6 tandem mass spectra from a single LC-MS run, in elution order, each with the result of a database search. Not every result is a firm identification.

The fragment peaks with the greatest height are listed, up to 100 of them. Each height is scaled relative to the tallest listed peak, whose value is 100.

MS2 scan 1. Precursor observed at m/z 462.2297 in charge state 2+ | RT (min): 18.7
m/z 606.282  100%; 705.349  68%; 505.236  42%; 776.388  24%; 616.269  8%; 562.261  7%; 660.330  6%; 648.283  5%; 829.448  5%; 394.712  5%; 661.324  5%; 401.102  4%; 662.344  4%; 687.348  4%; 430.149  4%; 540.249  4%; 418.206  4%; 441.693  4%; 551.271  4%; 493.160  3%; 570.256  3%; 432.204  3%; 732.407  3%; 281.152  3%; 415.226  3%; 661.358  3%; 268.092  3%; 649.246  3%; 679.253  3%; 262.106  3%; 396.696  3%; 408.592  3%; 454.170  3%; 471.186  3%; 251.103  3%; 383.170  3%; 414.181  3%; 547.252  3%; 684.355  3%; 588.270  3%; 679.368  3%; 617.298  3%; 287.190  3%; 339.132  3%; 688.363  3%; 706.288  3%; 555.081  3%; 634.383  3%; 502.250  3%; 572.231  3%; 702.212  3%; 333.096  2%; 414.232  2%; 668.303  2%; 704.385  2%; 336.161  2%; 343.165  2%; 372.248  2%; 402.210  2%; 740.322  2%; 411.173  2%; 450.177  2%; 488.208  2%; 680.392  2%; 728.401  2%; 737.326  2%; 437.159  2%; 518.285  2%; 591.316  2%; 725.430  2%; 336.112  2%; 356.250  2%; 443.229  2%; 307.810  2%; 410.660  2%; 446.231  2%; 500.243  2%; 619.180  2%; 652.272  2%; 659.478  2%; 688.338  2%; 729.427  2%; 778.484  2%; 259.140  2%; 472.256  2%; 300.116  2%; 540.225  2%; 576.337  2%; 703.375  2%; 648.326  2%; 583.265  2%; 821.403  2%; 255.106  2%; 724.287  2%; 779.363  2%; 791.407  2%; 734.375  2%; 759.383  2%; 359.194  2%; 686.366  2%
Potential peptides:
  FAVTSQ(deam)NR (confidence 65%)
  FAVTSQN(deam)R (confidence 35%)
Ions assigned for the leading candidate:
ion	m/z
int AVTS	359.194
y3	418.206
y4-NH3	488.208
y4	505.236
y5-H2O	588.270
y5	606.282
b6-H2O	617.298
y6-H2O	687.348
y6	705.349
y7	776.388

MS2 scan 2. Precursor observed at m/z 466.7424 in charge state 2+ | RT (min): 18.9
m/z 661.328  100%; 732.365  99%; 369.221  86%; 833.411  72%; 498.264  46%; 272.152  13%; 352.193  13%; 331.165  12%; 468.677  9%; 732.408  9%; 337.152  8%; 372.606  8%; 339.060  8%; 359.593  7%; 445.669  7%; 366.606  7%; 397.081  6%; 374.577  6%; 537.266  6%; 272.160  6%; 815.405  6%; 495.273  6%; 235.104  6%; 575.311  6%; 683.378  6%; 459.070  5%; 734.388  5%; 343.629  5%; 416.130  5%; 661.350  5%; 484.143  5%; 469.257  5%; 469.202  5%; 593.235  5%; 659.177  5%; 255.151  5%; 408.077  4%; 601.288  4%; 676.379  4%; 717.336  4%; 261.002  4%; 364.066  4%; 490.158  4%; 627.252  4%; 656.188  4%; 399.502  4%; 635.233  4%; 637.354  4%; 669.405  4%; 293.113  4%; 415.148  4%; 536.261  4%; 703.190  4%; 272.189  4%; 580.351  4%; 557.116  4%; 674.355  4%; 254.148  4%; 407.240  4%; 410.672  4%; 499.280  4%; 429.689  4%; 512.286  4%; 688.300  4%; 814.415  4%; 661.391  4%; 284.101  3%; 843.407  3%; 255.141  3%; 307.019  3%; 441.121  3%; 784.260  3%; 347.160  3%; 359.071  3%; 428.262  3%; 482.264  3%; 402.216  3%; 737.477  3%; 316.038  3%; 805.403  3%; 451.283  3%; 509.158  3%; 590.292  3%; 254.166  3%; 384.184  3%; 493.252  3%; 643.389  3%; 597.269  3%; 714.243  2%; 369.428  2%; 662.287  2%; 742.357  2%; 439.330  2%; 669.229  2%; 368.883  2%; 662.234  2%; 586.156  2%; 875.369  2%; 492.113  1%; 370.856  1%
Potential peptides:
  VTAYQ(deam)PPR (confidence 99%)
Ions assigned:
ion	m/z
b3-H2O	254.148
y2-NH3	255.141
b3	272.160
int YQ(deam)	293.113
y5++	331.165
y3-NH3	352.193
y3	369.221
y4	498.264
b6	661.328
y6	732.365
y7-H2O	815.405
y7	833.411

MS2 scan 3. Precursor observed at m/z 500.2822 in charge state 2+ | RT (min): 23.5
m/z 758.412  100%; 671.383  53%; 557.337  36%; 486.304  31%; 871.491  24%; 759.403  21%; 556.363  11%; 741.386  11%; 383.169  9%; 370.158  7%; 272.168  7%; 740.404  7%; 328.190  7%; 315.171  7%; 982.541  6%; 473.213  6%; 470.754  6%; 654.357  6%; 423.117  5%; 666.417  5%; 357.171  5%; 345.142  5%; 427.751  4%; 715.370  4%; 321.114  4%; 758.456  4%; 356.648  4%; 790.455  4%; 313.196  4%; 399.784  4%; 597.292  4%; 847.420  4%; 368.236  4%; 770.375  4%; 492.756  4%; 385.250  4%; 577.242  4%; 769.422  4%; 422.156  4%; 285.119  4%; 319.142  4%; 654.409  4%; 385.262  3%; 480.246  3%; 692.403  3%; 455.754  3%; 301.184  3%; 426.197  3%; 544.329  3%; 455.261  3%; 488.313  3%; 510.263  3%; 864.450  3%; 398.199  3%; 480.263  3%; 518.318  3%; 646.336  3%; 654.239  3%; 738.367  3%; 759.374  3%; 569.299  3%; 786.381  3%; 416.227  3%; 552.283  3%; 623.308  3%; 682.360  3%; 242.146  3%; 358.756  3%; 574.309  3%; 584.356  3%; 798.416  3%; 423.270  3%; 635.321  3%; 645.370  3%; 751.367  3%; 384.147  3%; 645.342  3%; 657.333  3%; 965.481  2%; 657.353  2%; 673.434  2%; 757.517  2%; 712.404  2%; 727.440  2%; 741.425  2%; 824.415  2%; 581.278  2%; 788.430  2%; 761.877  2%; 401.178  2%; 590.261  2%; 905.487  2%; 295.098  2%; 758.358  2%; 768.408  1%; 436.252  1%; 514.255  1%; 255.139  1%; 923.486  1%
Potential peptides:
  GAISNATLPR (confidence 99%)
Ions assigned:
ion	m/z
b3	242.146
y2-NH3	255.139
y2	272.168
y3-NH3	368.236
y3	385.250
b5-NH3	426.197
y8++	436.252
y4	486.304
b6	514.255
y5	557.337
b7-H2O	597.292
y6-NH3	654.357
y6	671.383
y7-H2O	740.404
y7-NH3	741.386
y7	758.412
y8	871.491

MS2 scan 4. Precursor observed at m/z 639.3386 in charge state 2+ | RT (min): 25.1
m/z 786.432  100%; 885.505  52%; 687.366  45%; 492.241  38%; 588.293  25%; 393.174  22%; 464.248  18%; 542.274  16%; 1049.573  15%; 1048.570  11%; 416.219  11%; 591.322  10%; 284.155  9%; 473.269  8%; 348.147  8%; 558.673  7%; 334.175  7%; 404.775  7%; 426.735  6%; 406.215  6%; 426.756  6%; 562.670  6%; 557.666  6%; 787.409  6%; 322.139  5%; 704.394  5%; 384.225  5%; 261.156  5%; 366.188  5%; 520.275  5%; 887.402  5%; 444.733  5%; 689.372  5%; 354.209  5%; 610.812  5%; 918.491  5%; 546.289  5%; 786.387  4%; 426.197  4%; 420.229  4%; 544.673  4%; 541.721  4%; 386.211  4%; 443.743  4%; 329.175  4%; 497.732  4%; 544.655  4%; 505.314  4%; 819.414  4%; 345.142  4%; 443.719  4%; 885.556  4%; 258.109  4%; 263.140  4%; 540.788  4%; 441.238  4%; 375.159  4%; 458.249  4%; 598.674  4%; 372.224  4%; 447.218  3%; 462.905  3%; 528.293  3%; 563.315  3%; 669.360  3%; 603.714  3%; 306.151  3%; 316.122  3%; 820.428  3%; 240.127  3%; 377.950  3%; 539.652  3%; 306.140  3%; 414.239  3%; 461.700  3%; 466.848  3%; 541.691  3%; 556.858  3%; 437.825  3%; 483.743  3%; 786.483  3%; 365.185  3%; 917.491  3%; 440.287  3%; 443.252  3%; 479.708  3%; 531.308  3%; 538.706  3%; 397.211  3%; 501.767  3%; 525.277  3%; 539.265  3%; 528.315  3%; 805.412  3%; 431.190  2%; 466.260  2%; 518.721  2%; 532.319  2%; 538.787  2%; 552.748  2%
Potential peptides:
  SAAYVVVDTQPK (confidence 99%)
Ions assigned:
ion	m/z
int YV	263.140
int AYV	334.175
int DTQ	345.142
y3	372.224
b4-H2O	375.159
b4	393.174
y8++	443.252
a5	464.248
y4	473.269
b5	492.241
a6	563.315
y5	588.293
b6	591.322
y6-H2O	669.360
y6	687.366
y7	786.432
b8-H2O	787.409
b8	805.412
y8	885.505
y9	1048.570

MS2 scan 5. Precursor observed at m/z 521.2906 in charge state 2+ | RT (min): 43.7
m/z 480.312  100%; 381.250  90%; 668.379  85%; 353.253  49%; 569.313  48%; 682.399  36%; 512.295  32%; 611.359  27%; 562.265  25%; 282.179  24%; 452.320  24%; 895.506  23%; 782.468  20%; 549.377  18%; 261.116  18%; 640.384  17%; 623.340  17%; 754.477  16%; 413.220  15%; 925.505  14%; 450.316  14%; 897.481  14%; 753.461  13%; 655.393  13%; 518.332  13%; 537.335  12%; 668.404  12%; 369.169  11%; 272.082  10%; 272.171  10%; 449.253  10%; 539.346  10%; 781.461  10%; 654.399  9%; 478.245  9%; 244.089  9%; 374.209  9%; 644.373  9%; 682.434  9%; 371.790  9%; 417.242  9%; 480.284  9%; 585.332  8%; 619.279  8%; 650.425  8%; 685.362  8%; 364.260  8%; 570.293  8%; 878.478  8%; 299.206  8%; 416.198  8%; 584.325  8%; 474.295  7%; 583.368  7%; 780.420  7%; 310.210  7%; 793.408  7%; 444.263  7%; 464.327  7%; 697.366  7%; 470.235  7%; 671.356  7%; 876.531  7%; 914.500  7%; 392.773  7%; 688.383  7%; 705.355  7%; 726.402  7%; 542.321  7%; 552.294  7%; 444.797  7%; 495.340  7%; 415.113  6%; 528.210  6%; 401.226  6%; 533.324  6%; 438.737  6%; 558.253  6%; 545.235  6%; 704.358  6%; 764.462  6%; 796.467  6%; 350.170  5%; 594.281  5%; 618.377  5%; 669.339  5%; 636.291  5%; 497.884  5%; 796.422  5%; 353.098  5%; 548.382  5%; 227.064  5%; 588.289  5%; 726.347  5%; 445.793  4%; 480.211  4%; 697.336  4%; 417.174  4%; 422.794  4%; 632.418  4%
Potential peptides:
  VPLAVMGLNQ (confidence 98%)
Ions assigned:
ion	m/z
y2-NH3	244.089
y2	261.116
int PLA	282.179
b3	310.210
a4	353.253
y3	374.209
b4	381.250
int MGLN	416.198
a5	452.320
b5	480.312
y5-NH3	545.235
y5	562.265
int PLAVMG	569.313
b6	611.359
a7	640.384
b7	668.379
b8	781.461
b9-NH3	878.478
b9	895.506

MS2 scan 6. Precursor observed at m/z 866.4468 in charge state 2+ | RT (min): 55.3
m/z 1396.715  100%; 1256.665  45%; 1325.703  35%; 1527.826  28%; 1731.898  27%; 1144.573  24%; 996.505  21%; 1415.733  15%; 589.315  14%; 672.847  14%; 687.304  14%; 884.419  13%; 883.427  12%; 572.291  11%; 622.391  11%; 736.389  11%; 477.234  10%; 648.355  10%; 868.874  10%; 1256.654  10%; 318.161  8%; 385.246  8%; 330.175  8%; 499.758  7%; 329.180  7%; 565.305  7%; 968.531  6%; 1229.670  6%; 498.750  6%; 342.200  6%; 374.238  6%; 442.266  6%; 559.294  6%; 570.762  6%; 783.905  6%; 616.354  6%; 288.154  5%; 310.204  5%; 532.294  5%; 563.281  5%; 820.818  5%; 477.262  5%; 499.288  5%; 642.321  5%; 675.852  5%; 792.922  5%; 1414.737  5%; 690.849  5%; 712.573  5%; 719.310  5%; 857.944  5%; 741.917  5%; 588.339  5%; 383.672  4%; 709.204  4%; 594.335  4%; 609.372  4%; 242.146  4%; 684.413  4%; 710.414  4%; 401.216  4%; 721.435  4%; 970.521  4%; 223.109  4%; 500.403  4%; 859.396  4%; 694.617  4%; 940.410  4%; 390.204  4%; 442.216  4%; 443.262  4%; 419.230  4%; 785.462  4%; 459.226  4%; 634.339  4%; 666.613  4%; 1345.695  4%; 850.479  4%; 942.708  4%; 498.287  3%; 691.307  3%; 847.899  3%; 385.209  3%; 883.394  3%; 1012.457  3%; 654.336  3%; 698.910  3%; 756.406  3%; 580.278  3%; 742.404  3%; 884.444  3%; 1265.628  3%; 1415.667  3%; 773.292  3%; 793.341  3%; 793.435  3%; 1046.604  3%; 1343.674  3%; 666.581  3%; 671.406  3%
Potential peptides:
  REGDQTPVLFLSALGE (confidence 99%)
Ions assigned:
ion	m/z
y3	318.161
int SALG	329.180
int LSAL	385.246
int FLSA	419.230
b8++	442.216
b9++	498.750
b10-H2O++	563.281
b10++	572.291
y6	589.315
b6	687.304
y7	736.389
b15-H2O++	783.905
b15++	792.922
precursor-NH3++	857.944
b8	883.427
b9	996.505
b11	1256.665
b12-H2O	1325.703
b12	1343.674
b13-H2O	1396.715
b13	1414.737
b14	1527.826
precursor	1731.898

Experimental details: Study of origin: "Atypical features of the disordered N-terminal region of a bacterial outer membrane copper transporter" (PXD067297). In terms of species, the sample is from Caulobacter vibrioides NA1000. Recorded for this sample: strain: NA1000; medium: PYE. Digestion was done with trypsin. The instrument in this experiment was timsTOF Pro.